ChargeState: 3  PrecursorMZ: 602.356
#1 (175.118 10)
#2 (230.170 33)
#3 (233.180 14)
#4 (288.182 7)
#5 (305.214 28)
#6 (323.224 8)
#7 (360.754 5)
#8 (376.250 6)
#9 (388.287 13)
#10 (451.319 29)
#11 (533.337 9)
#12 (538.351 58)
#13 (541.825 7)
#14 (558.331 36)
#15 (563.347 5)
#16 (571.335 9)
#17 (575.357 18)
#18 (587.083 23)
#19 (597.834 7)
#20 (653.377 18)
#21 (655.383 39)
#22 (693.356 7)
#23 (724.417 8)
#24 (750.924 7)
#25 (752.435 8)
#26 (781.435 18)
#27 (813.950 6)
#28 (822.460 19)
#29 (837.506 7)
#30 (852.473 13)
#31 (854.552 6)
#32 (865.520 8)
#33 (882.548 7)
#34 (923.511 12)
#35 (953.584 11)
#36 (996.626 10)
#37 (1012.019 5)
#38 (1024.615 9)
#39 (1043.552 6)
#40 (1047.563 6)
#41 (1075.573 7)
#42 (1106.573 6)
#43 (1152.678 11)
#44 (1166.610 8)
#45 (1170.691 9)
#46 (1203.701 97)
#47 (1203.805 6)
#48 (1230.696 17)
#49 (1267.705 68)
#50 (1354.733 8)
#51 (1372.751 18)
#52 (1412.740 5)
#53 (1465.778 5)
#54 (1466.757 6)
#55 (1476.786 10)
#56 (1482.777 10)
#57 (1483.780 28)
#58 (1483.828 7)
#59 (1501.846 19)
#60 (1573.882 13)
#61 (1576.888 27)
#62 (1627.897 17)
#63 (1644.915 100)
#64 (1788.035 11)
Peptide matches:
1. (tmtpro)-NRPPLAAGAN(deam)SK(tmtpro): 99%
PTMs: a TMTpro tag on the N-terminus, deamidation on N10 and a TMTpro tag on K12
Monoisotopic mass: 1804.0452 Da
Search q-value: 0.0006
Species: Mus musculus
Observed mass: 1804.046 Da
Fragment annotation: b10 1267.71, y2 538.35, b3-NH3 655.38, b2-NH3 558.33, y1 451.32, whole tag 305.21, y5 781.44, y3 653.38, b2 575.36, y10 1230.70, y6 852.47, y7 923.51, b6 953.58, b9 1152.68, a7 996.63, b7 1024.62, y4 724.42, b11 1354.73, b5-NH3 865.52, b4-NH3 752.44, b5 882.55, b2²⁺ 288.18, a5 854.55

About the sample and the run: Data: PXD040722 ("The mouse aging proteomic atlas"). Organism of origin: Mus musculus. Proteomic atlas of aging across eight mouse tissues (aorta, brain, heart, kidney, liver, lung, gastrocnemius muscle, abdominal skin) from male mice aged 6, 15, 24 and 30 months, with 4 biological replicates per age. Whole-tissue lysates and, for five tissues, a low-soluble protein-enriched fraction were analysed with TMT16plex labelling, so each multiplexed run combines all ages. Protein cleavage by trypsin. Mass spectrometer: Orbitrap Fusion Lumos.